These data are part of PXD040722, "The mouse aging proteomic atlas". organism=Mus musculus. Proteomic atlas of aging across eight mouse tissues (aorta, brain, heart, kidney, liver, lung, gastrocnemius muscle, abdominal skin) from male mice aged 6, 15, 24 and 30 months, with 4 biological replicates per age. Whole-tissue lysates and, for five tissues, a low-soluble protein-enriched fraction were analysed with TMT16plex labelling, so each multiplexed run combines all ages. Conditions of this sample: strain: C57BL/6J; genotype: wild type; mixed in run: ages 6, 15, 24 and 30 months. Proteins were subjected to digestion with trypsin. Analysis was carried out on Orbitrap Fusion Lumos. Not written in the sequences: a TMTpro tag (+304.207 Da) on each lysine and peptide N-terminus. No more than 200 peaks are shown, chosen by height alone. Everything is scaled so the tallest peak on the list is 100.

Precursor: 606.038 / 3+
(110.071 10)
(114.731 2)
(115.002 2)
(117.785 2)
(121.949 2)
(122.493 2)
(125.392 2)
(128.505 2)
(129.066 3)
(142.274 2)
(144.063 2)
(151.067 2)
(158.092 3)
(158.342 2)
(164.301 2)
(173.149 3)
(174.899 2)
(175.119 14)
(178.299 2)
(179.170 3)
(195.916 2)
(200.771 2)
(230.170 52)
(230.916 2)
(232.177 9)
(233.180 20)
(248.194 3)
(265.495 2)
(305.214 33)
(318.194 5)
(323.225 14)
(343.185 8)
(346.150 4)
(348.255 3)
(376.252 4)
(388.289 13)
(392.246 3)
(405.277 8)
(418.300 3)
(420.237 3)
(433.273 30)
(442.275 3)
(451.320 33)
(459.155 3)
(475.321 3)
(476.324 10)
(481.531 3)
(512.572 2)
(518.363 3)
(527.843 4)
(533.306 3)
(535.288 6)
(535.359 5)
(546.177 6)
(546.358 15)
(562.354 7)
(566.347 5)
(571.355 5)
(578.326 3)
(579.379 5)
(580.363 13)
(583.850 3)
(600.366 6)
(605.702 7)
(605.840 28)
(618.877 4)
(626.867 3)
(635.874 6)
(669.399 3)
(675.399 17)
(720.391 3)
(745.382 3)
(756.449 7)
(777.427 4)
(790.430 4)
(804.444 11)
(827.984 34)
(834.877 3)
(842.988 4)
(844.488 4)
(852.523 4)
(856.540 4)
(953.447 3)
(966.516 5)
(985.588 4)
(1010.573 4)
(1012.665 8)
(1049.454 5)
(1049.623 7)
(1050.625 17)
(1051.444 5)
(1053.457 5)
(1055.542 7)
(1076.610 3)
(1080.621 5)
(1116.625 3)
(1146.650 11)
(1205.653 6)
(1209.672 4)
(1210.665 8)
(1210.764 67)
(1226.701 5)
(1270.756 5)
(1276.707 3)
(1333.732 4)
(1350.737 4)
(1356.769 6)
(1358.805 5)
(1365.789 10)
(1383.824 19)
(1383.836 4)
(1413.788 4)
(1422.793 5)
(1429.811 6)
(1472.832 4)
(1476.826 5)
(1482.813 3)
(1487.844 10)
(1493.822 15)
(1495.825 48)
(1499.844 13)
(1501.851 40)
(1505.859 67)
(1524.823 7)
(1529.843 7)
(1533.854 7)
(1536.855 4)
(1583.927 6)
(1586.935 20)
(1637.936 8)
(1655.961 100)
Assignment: QLEEKEK
Estimated probability: 99%
Modifications: only the fixed ones
Chemical formula: C62[13C]21H141N13[15N]6O24
Theoretical neutral mass: 1815.0923 Da
Backbone bonds with an ion: 6 of 6
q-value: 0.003
Ion assignments:
  451.320 y(1)
  580.363 y(2)
  1012.665 y(3)
  571.355 y(4)++
  1270.756 y(5)
  635.874 y(5)++
  1383.836 y(6)
  433.273 b(1)
  546.358 b(2)
  675.399 b(3)
  804.444 b(4)
  618.877 b(5)++
  1365.789 b(6)
  562.354 y(2)-H2O
  626.867 y(5)-H2O++
  405.277 a(1)
  518.363 a(2)
  600.366 precursor-NH3+++
  305.214 whole tag